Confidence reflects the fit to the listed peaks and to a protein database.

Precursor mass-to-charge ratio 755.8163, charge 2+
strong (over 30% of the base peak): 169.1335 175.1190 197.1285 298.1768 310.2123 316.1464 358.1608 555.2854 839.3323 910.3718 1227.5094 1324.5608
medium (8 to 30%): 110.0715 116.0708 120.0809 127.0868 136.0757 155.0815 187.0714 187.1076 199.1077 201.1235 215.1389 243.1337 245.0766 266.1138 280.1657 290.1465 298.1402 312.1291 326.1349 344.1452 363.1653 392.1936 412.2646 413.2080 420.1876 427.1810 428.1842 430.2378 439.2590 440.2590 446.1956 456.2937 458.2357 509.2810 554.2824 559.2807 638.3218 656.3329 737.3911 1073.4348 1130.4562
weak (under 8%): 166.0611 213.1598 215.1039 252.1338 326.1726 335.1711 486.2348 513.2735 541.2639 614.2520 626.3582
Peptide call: EGPPGYAPYC[+57.0215]EDR (almost certain, 99%)
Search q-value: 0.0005
Precursor neutral mass: 1509.618 Da
Annotated peaks: 136.0757 -> Y immonium, 175.1190 -> y1, 187.0714 -> b2, 252.1338 -> internal-GPP, 266.1138 -> b3-18, 290.1465 -> y2, 363.1653 -> b4-18, 420.1876 -> b5-18, 486.2348 -> internal-PPGYA, 614.2520 -> y10(2+), 839.3323 -> y6, 910.3718 -> y7, 1073.4348 -> y8, 1130.4562 -> y9, 1227.5094 -> y10, 1324.5608 -> y11

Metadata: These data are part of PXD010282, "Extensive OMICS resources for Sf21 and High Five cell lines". The study covers Spodoptera frugiperda and Trichoplusia ni. Conditions of this sample: strain: Sf21; material: cells; extract: tryptic peptides, high pH reversed-phase prefractionated; method: MaxQuant Andromeda peak list, HCD FTMS. Protease used: trypsin. Fragments with a clear isotope pattern were recalculated as singly charged ions.